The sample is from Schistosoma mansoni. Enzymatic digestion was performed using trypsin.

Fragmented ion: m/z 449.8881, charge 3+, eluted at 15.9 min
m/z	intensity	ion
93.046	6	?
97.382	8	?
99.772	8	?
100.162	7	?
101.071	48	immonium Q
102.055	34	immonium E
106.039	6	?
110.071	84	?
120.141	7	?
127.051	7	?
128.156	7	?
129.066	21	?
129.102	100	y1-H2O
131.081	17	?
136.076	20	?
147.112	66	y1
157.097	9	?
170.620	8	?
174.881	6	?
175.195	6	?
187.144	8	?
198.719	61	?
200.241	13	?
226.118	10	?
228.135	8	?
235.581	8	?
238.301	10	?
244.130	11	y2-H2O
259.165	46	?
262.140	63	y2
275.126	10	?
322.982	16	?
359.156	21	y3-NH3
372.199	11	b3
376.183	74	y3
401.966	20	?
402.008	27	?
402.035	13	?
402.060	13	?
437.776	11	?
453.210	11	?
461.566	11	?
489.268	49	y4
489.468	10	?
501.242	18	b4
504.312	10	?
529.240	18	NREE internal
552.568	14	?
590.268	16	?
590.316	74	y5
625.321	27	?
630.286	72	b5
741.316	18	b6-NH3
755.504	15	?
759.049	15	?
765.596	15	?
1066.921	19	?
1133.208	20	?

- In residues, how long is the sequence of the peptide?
  Peptide length = 11 residues.

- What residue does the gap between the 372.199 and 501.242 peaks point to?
  It works out to 129.043, which fits glutamate (E) (residue mass 129.043).

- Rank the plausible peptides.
  1) TNREEQTINDK (confidence 99%)

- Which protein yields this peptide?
  NCK-associated protein 1 (A0A3Q0KBH0), residues 728 to 738.

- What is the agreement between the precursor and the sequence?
  The m/z calculates to 449.8882, so the error is -0.1 ppm.